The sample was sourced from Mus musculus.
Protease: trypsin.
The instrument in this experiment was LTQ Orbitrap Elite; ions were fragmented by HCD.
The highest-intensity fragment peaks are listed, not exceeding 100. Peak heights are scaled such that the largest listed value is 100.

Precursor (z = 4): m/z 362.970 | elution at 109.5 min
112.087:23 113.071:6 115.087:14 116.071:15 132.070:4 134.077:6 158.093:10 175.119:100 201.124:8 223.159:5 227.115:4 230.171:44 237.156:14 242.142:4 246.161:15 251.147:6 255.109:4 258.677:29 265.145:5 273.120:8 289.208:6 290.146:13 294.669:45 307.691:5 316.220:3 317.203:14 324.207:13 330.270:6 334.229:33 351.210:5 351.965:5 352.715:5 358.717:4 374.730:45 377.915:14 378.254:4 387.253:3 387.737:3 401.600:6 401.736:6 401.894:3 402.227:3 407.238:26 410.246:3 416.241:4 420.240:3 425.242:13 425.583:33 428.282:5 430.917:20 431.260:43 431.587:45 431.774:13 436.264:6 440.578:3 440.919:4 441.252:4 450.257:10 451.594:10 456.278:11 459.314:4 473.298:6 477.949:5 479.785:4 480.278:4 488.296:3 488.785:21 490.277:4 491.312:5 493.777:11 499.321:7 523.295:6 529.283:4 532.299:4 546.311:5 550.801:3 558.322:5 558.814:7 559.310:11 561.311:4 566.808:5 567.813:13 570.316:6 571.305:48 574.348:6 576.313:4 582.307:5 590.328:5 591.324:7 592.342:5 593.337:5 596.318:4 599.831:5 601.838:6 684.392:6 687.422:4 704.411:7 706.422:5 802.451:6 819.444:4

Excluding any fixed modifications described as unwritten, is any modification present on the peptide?
Yes. To report: a TMT 6/10/11-plex tag on the N-terminus, deamidation on N3 and a TMT 6/10/11-plex tag on K6.

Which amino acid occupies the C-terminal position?
R (arginine).

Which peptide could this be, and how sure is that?
[+229.1629]-SRN[+0.9840]LTK[+229.1629]DR (prob. 99%)

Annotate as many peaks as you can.
112.09 imm. R-NH3
158.09 y1-NH3
175.12 y1
230.17 tag ion
237.16 b2 2+
273.12 y2-NH3
289.21 a1
290.15 y2
294.67 b3 2+
317.20 b1
324.21 y3 2+
351.21 b4 2+
358.72 precursor-NH3 4+
374.73 y4 2+
401.74 b5 2+
456.28 b2-NH3
479.79 y6-H2O 2+
480.28 y6-NH3 2+
488.79 y6 2+
558.32 y7-NH3 2+
570.32 b3-H2O
571.31 b3-NH3
684.39 b4-NH3
687.42 int(N[+0.9840]LTK[+229.1629])

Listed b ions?
b1, b2, b3, b4 and b5.

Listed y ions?
y1, y2, y3, y4 and y6.

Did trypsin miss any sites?
2, after R2 and K6.